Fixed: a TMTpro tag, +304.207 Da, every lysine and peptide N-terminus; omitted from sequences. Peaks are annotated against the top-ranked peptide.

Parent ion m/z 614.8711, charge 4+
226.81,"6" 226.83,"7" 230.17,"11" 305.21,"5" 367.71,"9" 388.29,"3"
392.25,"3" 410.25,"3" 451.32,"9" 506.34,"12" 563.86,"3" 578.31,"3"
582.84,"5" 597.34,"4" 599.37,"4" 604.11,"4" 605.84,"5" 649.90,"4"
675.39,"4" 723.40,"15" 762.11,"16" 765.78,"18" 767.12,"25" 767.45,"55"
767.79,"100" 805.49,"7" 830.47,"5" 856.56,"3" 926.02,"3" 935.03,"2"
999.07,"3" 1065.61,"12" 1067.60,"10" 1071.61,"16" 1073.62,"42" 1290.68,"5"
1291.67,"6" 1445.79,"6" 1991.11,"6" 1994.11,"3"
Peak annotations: {"305.21": "tag ion", "367.71": "b4 2+", "392.25": "b1", "451.32": "y1", "506.34": "y3 2+", "563.86": "y4 2+", "578.31": "b3", "599.37": "y5 2+", "649.90": "y6 2+", "723.40": "b11 2+", "805.49": "y9 2+", "830.47": "b5-NH3", "1445.79": "b11"}
Likeliest peptide: SGERLPTLTADQKK, high
PTMs: only the fixed ones
Molecular formula: C89[13C]21H189N23[15N]6O32
Calculated monoisotopic mass: 2455.4580 Da
Mass error: -1.1 ppm
Bonds covered: 9 of 13
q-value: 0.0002
Observed mass: 2455.455 Da

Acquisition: Protease for the digest: trypsin. Spectra from Orbitrap Fusion Lumos.